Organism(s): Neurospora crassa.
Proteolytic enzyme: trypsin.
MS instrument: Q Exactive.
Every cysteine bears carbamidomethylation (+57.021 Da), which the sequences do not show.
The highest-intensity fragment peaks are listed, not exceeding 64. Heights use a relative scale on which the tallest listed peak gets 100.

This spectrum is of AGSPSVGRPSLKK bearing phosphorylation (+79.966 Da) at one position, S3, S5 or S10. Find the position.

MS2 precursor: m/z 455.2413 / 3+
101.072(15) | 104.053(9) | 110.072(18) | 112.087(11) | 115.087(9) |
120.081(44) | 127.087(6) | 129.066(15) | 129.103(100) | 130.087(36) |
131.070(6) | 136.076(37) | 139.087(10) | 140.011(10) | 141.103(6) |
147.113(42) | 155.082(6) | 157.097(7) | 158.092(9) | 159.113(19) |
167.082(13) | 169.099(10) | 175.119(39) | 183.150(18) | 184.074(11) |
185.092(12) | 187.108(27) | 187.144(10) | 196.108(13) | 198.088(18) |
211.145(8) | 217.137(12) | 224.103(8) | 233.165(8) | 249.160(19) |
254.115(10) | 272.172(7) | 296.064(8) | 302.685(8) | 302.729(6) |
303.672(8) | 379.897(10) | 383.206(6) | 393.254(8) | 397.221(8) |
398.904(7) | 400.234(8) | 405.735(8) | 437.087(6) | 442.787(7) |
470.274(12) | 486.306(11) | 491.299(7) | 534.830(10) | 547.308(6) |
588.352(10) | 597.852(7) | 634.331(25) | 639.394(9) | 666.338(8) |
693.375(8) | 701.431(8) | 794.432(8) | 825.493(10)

Localized to S3: AGS(ph)PSVGRPSLKK. The evidence from b3 at 296.064, y9²⁺ at 486.306 and y10²⁺ at 534.830 fits S3 and not S5. With the modification on S3 there is a fit to y7²⁺ at 393.254, y9²⁺ at 486.306 and y10²⁺ at 534.830; with it on S10 there is not.

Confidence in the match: confident, 99%
Fragment ions: y1-H2O (129.10), y1 (147.11), y1-NH3 (130.09), b3-H3PO4 (198.09), a2 (101.07), b2 (129.07), imm(R-NH3) (112.09), y9²⁺ (486.31), y10²⁺ (534.83), y7²⁺ (393.25), b3 (296.06), y8²⁺ (442.79), y12-H3PO4²⁺ (597.85)